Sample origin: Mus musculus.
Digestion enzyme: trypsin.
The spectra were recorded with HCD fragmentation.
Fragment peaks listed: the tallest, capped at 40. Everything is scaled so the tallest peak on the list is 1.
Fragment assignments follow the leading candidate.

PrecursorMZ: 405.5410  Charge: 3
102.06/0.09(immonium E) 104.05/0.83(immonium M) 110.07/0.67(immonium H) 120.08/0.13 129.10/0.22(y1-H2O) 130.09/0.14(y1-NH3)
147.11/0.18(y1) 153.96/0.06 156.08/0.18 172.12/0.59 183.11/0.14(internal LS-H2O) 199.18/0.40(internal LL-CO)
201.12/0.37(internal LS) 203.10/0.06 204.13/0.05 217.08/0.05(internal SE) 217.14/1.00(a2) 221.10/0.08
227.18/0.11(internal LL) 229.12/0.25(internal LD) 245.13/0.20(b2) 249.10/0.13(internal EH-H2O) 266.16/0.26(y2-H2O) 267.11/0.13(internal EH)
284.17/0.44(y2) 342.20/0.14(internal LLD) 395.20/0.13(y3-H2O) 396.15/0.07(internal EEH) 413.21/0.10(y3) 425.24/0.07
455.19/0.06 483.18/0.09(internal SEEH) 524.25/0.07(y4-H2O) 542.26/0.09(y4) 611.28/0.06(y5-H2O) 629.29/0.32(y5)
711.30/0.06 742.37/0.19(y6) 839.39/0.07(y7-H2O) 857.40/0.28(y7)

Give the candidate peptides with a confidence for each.
MLLDLSEEHK
Match confidence: near certain
Competing matches: nothing close

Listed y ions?
y1, y2, y3, y4, y5, y6 and y7.

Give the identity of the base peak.
That's a2 at m/z 217.14, in other words the first 2 residues (ML), charge 1+, minus CO.

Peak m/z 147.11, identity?
The peak at m/z 147.11 is y1: the last residue (K), charge 1+.